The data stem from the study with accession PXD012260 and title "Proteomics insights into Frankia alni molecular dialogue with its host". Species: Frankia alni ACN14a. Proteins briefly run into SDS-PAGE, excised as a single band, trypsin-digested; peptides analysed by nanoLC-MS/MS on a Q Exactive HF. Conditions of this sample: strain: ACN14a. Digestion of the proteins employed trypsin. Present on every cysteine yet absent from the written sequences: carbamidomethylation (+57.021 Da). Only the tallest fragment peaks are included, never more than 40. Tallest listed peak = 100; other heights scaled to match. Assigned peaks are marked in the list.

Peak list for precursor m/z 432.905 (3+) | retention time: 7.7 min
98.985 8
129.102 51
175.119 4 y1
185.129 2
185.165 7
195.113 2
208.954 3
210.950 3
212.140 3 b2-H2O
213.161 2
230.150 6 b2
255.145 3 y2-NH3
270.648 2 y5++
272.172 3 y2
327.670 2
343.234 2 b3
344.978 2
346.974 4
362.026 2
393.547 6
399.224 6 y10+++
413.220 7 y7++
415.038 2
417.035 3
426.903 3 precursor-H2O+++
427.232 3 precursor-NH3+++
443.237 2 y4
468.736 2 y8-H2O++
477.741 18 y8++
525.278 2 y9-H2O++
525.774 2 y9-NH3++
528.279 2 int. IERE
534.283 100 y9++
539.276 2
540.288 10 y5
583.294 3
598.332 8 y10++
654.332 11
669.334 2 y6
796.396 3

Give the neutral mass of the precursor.
1295.693 Da, i.e. (m/z − 1.00728) × 3.

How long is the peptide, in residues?
Number of residues: 11.

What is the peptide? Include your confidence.
TKIEREPGNPR, almost certain